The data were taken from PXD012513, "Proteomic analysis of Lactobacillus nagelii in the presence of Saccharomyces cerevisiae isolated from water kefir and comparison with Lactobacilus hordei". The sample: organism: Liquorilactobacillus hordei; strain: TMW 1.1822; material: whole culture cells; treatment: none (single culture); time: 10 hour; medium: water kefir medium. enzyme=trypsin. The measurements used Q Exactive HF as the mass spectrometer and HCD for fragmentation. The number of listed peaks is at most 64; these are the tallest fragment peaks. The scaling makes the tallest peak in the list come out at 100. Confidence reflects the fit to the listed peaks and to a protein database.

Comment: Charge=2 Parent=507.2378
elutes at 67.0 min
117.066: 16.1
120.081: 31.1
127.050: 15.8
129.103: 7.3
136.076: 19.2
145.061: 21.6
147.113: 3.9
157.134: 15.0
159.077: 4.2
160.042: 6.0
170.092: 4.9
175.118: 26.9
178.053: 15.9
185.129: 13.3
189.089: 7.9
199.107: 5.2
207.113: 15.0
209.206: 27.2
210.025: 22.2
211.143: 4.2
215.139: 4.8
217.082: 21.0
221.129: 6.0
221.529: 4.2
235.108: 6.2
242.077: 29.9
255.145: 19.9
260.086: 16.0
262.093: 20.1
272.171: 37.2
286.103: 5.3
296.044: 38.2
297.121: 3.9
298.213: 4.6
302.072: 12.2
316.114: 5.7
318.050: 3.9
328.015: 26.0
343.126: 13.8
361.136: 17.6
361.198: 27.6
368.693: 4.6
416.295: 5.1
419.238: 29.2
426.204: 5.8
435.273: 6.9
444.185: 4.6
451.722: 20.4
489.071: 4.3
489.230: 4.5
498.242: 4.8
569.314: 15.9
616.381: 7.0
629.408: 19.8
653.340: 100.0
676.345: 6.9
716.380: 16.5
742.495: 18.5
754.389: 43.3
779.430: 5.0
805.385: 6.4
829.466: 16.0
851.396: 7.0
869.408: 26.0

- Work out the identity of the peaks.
  y1: 175.118
y2: 272.171
y3: 419.238
y5: 653.340
y6: 754.389
y7: 869.408
b2: 145.061
b3: 260.086
b4: 361.136
y2-NH3: 255.145
y6-H2O 2+: 368.693
y7-H2O: 851.396
y7-H2O 2+: 426.204
b2-H2O: 127.050
b3-H2O: 242.077
b4-H2O: 343.126
a2: 117.066
FS-CO internal: 207.113
DT internal: 217.082
FS internal: 235.108
immonium F: 120.081

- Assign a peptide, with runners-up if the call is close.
  1. GSDTFSFPR (prob. 99%)

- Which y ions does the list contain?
  y1, y2, y3, y5, y6 and y7.

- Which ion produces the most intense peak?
  The ion y5 accounts for m/z 653.340: the last 5 residues (FSFPR), charge 1+.